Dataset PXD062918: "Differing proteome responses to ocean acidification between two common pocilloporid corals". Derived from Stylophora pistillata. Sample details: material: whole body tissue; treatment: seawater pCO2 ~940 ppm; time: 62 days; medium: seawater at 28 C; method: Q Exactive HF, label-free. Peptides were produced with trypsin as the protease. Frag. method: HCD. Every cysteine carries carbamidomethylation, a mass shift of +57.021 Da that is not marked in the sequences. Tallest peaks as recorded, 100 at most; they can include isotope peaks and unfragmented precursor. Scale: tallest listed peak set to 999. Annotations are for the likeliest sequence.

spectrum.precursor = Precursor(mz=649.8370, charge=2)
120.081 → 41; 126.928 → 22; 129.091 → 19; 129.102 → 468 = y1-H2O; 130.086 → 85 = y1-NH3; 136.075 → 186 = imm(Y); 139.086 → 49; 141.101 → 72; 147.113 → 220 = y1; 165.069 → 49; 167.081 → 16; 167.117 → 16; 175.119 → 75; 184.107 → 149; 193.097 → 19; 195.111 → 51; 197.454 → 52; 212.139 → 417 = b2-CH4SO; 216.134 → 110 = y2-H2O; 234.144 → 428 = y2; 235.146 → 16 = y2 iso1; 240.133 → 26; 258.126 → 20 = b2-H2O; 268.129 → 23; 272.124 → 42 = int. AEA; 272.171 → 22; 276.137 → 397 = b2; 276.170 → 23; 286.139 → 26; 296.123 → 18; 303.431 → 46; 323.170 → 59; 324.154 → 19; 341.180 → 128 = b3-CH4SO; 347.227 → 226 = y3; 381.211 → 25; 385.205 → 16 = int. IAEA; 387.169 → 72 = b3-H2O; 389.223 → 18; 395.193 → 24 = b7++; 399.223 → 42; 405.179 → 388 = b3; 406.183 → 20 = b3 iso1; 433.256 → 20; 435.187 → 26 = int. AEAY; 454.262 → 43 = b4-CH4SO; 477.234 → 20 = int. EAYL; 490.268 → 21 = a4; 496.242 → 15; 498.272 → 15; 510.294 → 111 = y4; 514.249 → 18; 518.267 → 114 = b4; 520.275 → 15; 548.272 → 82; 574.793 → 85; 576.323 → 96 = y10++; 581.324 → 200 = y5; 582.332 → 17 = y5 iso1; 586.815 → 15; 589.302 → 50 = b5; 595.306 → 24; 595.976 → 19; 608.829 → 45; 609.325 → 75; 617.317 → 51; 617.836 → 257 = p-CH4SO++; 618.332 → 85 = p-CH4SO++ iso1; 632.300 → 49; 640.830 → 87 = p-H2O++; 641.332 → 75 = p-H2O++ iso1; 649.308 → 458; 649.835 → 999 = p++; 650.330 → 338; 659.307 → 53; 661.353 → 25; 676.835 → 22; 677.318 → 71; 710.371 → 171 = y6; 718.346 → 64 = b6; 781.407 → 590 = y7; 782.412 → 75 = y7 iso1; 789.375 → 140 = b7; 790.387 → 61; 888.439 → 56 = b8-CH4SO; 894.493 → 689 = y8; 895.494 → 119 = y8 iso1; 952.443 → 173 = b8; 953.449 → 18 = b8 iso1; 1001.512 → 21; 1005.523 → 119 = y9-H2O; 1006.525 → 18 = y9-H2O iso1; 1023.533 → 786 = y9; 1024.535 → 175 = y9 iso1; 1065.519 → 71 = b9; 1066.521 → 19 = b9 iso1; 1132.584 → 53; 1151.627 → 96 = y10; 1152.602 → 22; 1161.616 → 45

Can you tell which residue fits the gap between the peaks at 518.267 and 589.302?
The gap comes to 71.035. The residue that fits is alanine (A), residue mass 71.037.

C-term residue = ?
Lysine, K.

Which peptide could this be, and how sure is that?
M(ox)KEIAEAYLSK
Probability correct: 99%
Also possible: -

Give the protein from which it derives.
78 kDa glucose-regulated protein (HSPA5, A0A2B4RB99), residues 160 to 170.

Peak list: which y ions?
y1, y2, y3, y4, y5, y6, y7, y8, y9 and y10.

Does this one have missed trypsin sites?
Number missed: 1, directly after K2.

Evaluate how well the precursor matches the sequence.
Error in ppm: +0.5 (calculated m/z 649.8367).